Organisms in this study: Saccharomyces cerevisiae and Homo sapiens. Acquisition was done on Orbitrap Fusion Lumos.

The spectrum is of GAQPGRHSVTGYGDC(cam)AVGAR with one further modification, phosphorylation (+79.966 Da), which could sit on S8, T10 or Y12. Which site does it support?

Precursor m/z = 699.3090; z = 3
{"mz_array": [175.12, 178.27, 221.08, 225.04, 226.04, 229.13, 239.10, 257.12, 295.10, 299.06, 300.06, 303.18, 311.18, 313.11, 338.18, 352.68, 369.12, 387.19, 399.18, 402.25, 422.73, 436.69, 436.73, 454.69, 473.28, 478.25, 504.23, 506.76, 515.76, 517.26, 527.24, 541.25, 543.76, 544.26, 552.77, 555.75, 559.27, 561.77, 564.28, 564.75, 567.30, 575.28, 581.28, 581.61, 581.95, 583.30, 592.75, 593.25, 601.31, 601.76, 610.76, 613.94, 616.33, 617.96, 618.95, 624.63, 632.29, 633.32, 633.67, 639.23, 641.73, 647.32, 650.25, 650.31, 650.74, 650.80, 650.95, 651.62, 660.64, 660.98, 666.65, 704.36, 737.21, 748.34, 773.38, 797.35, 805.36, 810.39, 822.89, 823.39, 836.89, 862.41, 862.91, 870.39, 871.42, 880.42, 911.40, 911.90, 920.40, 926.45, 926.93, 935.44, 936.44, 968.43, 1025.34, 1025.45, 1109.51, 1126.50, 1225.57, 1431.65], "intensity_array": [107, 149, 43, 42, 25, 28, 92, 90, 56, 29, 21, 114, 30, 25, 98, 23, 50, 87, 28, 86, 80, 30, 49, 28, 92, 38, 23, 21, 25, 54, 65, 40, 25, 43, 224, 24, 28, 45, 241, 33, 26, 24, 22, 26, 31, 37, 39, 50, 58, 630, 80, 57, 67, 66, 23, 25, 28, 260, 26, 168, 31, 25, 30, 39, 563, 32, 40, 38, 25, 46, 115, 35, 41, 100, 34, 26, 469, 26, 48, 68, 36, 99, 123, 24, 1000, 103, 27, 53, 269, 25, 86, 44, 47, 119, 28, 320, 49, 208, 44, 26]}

It is S8, and not T10, that fits y11 at 1126.50 and y12 at 1225.57. Ion evidence (y9 at 968.43, y10 at 1025.45 and y11 at 1126.50) fits S8, not Y12. Site = S8; peptide = GAQPGRHS(ph)VTGYGDC(cam)AVGAR.

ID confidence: firm, 99%
Matched peaks:
ion	m/z
y17-H3PO4²⁺	871.42
y8	805.36
y10	1025.45
y17²⁺	920.40
y6	633.32
y11	1126.50
y9	968.43
parent-H3PO4³⁺	666.65
y3	303.18
y1	175.12
y7	748.34
y5	473.28
b3	257.12
b8-H3PO4²⁺	387.19
y4	402.25
y16-H3PO4²⁺ isotope	823.39
b10-H2O²⁺	527.24
y17³⁺	613.94
y17-NH3²⁺	911.90
b9-H3PO4²⁺	436.73
y16-H3PO4²⁺	822.89
y18-H3PO4²⁺	935.44
y12	1225.57
b7	704.36
b8-H3PO4	773.38
b11²⁺	564.75
internal PGR	311.18
a3	229.13
y17-H2O²⁺	911.40
b6	567.30
y14-H3PO4	1431.65
b11-H3PO4²⁺	515.76
b11-H2O²⁺	555.75
b7²⁺	352.68
y10-H2O²⁺	504.23